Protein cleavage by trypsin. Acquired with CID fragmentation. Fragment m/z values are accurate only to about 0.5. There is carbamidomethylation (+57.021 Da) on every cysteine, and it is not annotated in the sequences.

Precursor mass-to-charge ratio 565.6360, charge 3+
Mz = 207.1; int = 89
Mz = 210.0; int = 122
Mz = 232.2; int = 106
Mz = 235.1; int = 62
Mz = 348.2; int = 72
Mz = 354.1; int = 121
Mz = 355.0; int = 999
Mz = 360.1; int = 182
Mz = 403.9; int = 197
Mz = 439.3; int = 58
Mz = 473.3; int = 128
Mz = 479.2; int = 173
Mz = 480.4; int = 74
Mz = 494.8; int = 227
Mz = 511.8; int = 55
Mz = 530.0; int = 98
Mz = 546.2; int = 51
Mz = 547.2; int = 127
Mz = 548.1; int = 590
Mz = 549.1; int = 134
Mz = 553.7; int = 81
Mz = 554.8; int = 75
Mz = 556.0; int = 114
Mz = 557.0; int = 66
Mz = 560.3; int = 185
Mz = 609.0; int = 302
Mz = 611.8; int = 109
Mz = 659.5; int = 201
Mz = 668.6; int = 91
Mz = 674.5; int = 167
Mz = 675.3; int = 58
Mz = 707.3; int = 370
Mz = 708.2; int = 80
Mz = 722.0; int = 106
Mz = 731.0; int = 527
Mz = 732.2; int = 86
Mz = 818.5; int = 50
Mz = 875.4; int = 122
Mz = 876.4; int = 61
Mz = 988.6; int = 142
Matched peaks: 232.2 y2, 360.1 y3, 473.3 y4, 560.3 y5, 707.3 y6, 354.1 y6(2+), 439.3 y8(2+), 609.0 y11(2+), 674.5 y12(2+), 731.0 y13(2+), 235.1 b2, 348.2 b3, 479.2 b4, 818.5 b7, 875.4 b8, 611.8 b11(2+), 668.6 b12(2+), 722.0 y13-H2O(2+), 659.5 b12-H2O(2+), 207.1 a2, 494.8 b9(2+) or y9-H2O(2+), 988.6 b9 or y9-H2O, 480.4 b4 iso1, 708.2 y6 iso1, 876.4 b8 iso1
Assignment: SFLMPIEGIFSIQGR
Confidence in the match: 99%
PTMs: none; Elemental formula: C78H123N19O21S; Error: +0.0 ppm; Intensity explained: 57%; Backbone bonds with an ion: 10 of 14; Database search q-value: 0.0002; Precursor neutral mass: 1693.886 Da; Order not shown by the fragments: S1-F2, P5-E7, G14-R15